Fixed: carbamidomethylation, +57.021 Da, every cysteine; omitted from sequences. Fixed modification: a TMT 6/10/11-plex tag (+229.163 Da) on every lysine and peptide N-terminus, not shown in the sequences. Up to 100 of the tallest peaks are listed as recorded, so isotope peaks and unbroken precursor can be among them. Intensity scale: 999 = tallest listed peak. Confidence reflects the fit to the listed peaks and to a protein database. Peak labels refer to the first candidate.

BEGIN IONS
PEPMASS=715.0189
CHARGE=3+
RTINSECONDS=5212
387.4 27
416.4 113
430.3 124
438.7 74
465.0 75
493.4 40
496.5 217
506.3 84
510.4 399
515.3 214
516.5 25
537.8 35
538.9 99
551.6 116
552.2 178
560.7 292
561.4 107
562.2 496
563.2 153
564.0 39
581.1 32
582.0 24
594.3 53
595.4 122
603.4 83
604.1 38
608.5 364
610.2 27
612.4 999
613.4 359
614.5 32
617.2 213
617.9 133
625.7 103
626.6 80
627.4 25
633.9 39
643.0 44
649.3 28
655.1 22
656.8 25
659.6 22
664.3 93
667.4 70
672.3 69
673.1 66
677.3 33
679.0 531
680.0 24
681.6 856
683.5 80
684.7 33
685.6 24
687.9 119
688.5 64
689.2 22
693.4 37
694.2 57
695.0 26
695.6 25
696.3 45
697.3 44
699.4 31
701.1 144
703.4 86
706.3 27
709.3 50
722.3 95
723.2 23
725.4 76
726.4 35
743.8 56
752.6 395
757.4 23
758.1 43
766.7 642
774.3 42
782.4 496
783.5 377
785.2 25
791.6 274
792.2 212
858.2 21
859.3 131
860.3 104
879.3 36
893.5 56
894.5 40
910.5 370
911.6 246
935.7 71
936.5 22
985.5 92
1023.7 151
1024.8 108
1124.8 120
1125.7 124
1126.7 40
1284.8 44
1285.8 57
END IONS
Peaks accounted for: y3 (387.4), y4 (515.3), y5 (612.4), y6 (725.4), y7 (782.4), y8 (910.5), y9 (1023.7), y10 (1124.8), y11²⁺ (643.0), y13²⁺ (791.6), b3 (562.2), b4 (722.3), b5 (859.3), b5²⁺ (430.3), b6²⁺ (510.4), b7²⁺ (560.7), b8²⁺ (617.2), b9²⁺ (681.6), b11²⁺ (766.7), y5-NH3 (595.4), b8-H2O²⁺ (608.5), y4 13C (516.5), b3 13C (563.2), y5 13C (613.4), b4 13C (723.2), y6 13C (726.4), y8 13C (911.6), y9 13C (1024.8)
Candidate sequences:
- CGDCHCTLQGIPQLVR [very strong]
PTMs: only the fixed ones; Calculated mass: 2142.0335 Da; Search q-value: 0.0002; Protein: Ribosomal protein L34e (PAPYR_1275, A0ABQ8USI9); Protein positions: 44-59; Observed mass: 2142.035 Da

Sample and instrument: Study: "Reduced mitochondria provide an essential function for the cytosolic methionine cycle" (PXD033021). Organism: Paratrimastix pyriformis. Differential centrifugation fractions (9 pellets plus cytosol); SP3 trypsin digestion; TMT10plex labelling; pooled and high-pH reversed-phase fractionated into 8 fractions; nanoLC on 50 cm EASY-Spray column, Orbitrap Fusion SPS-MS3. Experimental condition: material: cells; tmt channels: differential centrifugation subcellular fractions (LOPIT). Enzymatic digestion was performed using trypsin. Instrument: Orbitrap Fusion; fragmentation: CID. Fragment masses are of low resolution, good to about 0.5 m/z.